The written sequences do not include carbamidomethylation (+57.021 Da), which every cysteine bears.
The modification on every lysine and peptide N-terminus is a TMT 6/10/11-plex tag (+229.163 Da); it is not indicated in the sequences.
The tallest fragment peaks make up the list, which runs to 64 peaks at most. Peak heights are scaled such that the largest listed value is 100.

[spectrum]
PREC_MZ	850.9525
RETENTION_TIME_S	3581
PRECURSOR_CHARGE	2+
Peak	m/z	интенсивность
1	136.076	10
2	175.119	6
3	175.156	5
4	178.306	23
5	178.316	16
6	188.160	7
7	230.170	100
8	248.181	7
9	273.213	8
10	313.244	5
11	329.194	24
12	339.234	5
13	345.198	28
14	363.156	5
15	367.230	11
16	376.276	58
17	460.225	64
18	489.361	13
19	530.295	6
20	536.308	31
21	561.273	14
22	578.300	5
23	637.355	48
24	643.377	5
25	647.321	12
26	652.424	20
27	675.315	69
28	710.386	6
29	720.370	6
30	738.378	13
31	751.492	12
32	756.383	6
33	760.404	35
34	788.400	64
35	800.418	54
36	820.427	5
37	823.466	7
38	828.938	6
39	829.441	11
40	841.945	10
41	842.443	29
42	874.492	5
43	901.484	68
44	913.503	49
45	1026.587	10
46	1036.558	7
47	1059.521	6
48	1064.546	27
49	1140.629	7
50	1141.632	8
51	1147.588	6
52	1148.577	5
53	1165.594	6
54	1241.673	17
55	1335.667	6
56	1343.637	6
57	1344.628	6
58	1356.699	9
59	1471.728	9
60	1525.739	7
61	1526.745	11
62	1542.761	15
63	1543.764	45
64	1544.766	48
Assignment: DDTNILYTCK - very strong
Formula: C68[13C]8H123N15[15N]2O24S; Theoretical neutral mass: 1699.8857 Da; Share of listed intensity explained: 67%; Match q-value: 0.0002; Order taken from the database: none
Peak assignments: 376.276 [y1], 536.308 [y2], 637.355 [y3], 800.418 [y4], 913.503 [y5], 1026.587 [y6], 1140.629 [y7], 1241.673 [y8], 1356.699 [y9], 345.198 [b1], 460.225 [b2], 561.273 [b3], 675.315 [b4], 788.400 [b5], 901.484 [b6], 1064.546 [b7], 1165.594 [b8], 1147.588 [b8-H2O], 1148.577 [b8-NH3], 647.321 [a4], 760.404 [a5], 1036.558 [a7], 841.945 [precursor-H2O++], 842.443 [precursor-NH3++], 136.076 [immonium Y], 230.170 [whole tag], 1141.632 [y7 M+1]

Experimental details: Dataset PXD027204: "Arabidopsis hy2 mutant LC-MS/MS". The sample was prepared from Arabidopsis thaliana. Sample conditions: strain: Col-4; material: seedlings; genotype: wild type; medium: half-strength Murashige and Skoog, 1% sucrose, agar; fraction: 5. Enzyme: trypsin. Fragmentation by HCD; spectra measured on Orbitrap Fusion Lumos.